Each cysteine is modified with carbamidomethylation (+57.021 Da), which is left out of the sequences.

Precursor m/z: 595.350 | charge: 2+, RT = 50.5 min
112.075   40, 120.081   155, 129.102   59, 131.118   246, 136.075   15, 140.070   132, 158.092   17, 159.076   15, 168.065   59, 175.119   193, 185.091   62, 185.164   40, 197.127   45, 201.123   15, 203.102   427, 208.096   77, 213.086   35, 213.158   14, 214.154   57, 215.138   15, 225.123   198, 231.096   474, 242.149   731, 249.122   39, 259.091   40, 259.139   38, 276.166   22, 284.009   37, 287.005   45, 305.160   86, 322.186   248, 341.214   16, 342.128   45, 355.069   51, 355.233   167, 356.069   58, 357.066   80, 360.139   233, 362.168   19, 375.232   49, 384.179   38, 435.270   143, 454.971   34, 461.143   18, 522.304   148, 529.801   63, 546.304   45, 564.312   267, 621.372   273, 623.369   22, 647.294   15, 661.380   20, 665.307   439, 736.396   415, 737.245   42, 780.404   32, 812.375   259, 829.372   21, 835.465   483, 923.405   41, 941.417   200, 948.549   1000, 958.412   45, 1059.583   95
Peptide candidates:
* LQLVDVFVTR: secure
Backbone bonds with an ion: 8 of 9
Protein's organism: Homo sapiens
Assignments: {"y8": 948.55, "b2": 242.15, "y7": 835.47, "y6": 736.40, "y5": 621.37, "b2-NH3": 225.12, "y1": 175.12, "b3": 355.23, "imm F": 120.08, "y4": 522.30, "y9-NH3": 1059.58, "y9-H2O^2": 529.80, "a2": 214.15, "y3": 375.23, "int. LV-CO": 185.16, "y2-NH3": 259.14, "y2": 276.17, "int. DVF": 362.17, "y1-NH3": 158.09, "int. VT": 201.12, "int. LV": 213.16}

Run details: The sample derives from Homo sapiens. The experiment used HCD for fragmentation.